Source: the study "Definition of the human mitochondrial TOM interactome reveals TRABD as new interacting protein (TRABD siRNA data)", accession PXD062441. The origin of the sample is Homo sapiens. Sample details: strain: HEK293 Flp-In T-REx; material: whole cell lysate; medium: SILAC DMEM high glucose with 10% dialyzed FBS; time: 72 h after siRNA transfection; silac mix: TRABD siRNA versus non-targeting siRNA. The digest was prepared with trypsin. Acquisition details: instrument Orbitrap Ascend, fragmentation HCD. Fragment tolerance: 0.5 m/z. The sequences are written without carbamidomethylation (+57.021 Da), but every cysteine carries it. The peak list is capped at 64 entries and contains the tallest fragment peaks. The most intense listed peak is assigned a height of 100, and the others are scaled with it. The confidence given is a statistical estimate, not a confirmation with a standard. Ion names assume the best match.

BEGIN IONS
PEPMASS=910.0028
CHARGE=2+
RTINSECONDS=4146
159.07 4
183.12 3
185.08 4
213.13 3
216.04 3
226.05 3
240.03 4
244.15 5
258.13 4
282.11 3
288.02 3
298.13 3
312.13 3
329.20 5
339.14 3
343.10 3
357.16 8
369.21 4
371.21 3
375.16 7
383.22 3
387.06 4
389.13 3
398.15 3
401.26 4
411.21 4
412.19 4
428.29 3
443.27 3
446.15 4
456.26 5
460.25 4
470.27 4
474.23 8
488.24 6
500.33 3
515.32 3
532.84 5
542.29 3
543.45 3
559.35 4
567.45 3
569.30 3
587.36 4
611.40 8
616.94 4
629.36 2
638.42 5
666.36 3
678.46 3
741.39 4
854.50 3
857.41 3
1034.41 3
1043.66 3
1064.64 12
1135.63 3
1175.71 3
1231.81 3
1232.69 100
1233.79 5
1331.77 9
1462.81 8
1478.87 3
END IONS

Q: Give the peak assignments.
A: 1232.69 = y11; 1064.64 = y9; 1331.77 = y12; 611.40 = y5; 357.16 = b4; 1462.81 = y13; 488.24 = b5; 532.84 = y9^2; 1233.79 = y11 M+1; 329.20 = a4; 616.94 = y11^2; 369.21 = y3; 559.35 = a6; 185.08 = y1; 587.36 = b6; 460.25 = a5; 470.27 = b5-H2O; 258.13 = b3; 569.30 = b6-H2O; 854.50 = y7; 183.12 = b2-H2O; 1135.63 = y10; 339.14 = b4-H2O; 298.13 = y2

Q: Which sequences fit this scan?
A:
#1 LSGVMVPAPIQDLEALR[Label:13C(6)15N(4)] [99%]

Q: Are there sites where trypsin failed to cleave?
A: None present.